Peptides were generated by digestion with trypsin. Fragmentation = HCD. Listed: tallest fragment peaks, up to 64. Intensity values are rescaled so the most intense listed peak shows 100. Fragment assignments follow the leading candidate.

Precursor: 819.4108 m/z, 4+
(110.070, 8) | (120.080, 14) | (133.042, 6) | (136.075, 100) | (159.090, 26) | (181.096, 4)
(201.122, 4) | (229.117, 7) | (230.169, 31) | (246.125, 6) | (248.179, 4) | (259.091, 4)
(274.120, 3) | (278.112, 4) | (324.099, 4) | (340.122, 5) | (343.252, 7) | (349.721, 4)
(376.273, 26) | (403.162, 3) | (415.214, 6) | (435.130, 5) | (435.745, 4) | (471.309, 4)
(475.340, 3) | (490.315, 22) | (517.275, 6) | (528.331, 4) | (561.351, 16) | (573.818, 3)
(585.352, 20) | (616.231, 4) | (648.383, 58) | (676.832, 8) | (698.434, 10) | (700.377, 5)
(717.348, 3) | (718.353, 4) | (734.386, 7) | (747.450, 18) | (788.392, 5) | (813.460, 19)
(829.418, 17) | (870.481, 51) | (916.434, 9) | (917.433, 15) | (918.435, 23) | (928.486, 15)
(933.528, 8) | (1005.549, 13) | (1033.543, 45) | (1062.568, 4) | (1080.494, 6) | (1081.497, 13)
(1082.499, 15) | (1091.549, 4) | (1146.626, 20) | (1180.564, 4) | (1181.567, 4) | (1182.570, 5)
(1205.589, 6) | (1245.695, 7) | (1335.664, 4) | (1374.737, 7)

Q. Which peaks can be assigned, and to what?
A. {"133.042": "Imm-C(cam)", "136.075": "Imm-Y", "159.090": "Imm-W", "201.122": "internal ID-28", "229.117": "internal ID", "230.169": "intact tag", "246.125": "internal C(+57.02)L-28", "259.091": "internal EE", "274.120": "internal C(+57.02)L", "324.099": "internal YC(+57.02)", "343.252": "b1", "376.273": "y1", "403.162": "internal C(+57.02)LE", "471.309": "b3", "490.315": "y2", "528.331": "b4", "561.351": "y3", "585.352": "b5", "648.383": "y4", "698.434": "b6", "747.450": "y5", "813.460": "b7", "870.481": "b8", "933.528": "y6", "1005.549": "a9", "1033.543": "b9", "1062.568": "y7", "1146.626": "b10", "1245.695": "b11", "1335.664": "y10", "1374.737": "b12"}

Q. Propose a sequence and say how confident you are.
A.
* (+229.16)-IGAGGIDGYLVEYC(+57.02)LEGSEEWVSANK(+229.16), confident